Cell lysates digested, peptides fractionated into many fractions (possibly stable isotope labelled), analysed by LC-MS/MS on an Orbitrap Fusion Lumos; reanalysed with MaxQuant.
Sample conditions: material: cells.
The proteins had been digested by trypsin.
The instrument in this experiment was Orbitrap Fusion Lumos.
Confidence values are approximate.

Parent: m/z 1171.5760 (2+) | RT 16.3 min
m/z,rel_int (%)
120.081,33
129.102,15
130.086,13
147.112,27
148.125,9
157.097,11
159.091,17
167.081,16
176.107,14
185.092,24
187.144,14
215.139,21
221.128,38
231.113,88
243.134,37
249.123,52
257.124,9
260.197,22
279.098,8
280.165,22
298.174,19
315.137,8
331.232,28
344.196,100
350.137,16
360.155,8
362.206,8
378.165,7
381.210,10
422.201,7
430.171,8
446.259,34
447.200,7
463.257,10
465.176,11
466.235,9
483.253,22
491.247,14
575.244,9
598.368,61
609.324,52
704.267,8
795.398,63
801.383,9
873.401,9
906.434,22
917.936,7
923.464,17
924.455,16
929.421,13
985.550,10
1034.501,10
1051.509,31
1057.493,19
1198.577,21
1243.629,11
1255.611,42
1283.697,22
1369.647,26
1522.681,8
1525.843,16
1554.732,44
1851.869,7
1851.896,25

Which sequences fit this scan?
FTLEPSLGQNGFQQWYDALK
Certainty: 0.99
Also possible: -

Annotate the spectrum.
120.081 -> immonium F, 129.102 -> y1-H2O, 130.086 -> y1-NH3, 147.112 -> y1, 157.097 -> int PS-CO, 159.091 -> immonium W, 167.081 -> int PS-H2O, 185.092 -> int PS, 187.144 -> int TL-CO, 215.139 -> int TL, 221.128 -> a2, 231.113 -> b2-H2O, 243.134 -> int LE, 249.123 -> b2, 257.124 -> int QQ, 260.197 -> y2, 279.098 -> int YD, 280.165 -> int PSL-H2O, 298.174 -> int PSL, 331.232 -> y3, 344.196 -> b3-H2O, 362.206 -> b3, 446.259 -> y4, 447.200 -> int QNGF, 463.257 -> a4, 465.176 -> int WYD, 483.253 -> int PSLGQ, 491.247 -> b4, 609.324 -> y5, 795.398 -> y6, 906.434 -> y7-NH3, 917.936 -> y16-NH3^2, 923.464 -> y7, 1034.501 -> y8-NH3, 1051.509 -> y8, 1198.577 -> y9, 1255.611 -> y10, 1369.647 -> y11, 1554.732 -> y13, 1851.896 -> y16

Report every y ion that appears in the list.
y1, y2, y3, y4, y5, y6, y7, y8, y9, y10, y11, y13 and y16.

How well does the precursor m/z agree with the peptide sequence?
Against the calculated m/z of 1171.5762, the error is -0.2 ppm.

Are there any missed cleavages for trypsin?
No missed sites.

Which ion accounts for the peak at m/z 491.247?
It is b4 at m/z 491.247: the first 4 residues (FTLE), charge 1+.